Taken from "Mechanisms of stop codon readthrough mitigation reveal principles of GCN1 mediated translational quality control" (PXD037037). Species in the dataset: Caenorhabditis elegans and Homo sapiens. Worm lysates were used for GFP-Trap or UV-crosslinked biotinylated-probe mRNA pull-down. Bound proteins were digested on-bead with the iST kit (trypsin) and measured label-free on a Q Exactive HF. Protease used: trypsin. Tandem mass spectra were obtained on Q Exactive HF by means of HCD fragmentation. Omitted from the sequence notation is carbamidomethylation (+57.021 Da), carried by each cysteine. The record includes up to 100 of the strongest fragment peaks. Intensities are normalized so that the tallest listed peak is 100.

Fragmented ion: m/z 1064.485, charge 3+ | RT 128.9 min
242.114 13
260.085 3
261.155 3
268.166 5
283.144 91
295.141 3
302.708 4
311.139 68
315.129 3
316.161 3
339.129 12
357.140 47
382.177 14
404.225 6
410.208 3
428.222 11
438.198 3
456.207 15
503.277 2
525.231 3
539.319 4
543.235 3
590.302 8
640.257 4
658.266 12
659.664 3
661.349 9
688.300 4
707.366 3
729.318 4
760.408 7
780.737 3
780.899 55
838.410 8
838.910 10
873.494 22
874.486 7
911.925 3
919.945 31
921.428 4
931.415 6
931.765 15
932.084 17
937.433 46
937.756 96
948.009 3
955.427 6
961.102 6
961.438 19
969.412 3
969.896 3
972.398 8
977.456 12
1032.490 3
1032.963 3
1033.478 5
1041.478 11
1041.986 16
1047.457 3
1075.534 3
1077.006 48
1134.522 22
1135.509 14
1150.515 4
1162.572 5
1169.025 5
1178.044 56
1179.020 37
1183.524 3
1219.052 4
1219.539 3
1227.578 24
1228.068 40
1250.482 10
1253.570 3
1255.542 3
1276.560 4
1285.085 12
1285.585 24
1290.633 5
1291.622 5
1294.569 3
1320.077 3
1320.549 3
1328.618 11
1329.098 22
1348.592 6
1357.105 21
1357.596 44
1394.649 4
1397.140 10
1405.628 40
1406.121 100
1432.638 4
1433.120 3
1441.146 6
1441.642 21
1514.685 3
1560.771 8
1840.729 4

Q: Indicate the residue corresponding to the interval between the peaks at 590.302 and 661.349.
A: A difference of 71.047 is observed; it matches alanine (A), residue mass 71.037.

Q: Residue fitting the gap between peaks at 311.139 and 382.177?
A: Between the peaks lies a gap of 71.038, matching alanine (A), for which the residue mass is 71.037.

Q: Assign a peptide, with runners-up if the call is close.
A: YFAPGSDVSDAQDYDGGRQSSDIVAWASAR
Posterior probability: 99%
Alternatives: none

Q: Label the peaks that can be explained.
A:
404.23	y4
590.30	y5 +W
661.35	y6 +A
760.41	y7 +V
873.49	y8 +I
1075.53	y10 +SD
1162.57	y11 +S
1290.63	y12 +Q
1560.77	y15 +GGR
780.90	y15++
838.41	y16++ +D
919.95	y17++ +Y
977.46	y18++ +D
1041.48	y19++ +Q
1077.01	y20++ +A
1134.52	y21++ +D
1178.04	y22++ +S
1227.58	y23++ +V
1285.09	y24++ +D
1328.62	y25++ +S
1357.11	y26++ +G
1405.63	y27++ +P
1441.15	y28++ +A
961.10	y28+++
1514.69	y29++ +F
311.14	b2 +YF
382.18	b3 +A
316.16	y3-NH3
1032.49	y19-H2O++
1032.96	y19-NH3++
1169.03	y22-H2O++
1219.05	y23-NH3++
1276.56	y24-NH3++
1320.08	y25-NH3++
1348.59	y26-NH3++
1397.14	y27-NH3++
1432.64	y28-NH3++
283.14	a2
242.11	int PGS
260.09	int GSD
315.13	int DAQ
357.14	int PGSD
456.21	int PGSDV
838.91	y16++ isotope
961.44	y28+++ isotope
1041.99	y19++ isotope
1285.59	y24++ isotope
1357.60	y26++ isotope
1406.12	y27++ isotope